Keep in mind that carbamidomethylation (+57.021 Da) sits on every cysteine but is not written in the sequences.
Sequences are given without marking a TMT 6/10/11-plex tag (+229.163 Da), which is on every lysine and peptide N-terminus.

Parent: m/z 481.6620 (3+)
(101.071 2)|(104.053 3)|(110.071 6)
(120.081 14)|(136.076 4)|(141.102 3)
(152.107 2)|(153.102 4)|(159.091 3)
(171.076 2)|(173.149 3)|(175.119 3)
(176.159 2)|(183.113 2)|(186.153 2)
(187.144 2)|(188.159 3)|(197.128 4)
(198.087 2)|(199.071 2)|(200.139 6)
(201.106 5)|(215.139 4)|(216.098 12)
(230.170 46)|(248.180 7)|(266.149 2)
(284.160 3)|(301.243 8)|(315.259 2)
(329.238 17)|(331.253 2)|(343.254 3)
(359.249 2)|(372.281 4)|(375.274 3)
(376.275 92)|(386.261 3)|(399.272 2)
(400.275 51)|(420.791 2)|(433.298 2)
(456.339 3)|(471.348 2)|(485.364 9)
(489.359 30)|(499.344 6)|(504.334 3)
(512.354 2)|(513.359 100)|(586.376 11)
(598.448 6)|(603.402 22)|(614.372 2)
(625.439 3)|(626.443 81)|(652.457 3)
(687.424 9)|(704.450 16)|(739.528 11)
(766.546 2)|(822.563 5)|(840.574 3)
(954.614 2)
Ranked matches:
1. VALLITNIK - confident, 99%
Molecular formula: C62[13C]8H125N13[15N]2O16; Precursor mass error: +0.3 ppm; Backbone bonds with an ion: 8 of 8; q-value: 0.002; Protein match: Caspase-1-A (LOC100708386, I3J7G7); Protein's organism: Oreochromis niloticus; Measured neutral mass: 1441.964 Da
Interpreted peaks: 513.359 b3 | 376.275 y1 | 626.443 b4 | 400.275 b2 | 230.170 tag ion | 489.359 y2 | 603.402 y3 | 329.238 b1 | 704.450 y4 | 216.098 internal TN | 739.528 b5 | 586.376 y3-NH3 | 687.424 y4-NH3 | 485.364 a3 | 301.243 a1 | 598.448 a4 | 822.563 b6-H2O | 197.128 internal IT-H2O | 372.281 a2 | 215.139 internal IT | 840.574 b6 | 359.249 y1-NH3 | 198.087 internal TN-H2O | 187.144 internal IT-CO | 471.348 y2-H2O | 954.614 b7

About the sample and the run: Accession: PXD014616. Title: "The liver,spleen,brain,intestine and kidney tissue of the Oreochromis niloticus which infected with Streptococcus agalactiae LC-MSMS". Sample: Oreochromis niloticus niloticus. Recorded for this sample: fraction: 10. Enzyme: trypsin. The peptide ions were fragmented by HCD; the mass spectrometer was Q Exactive.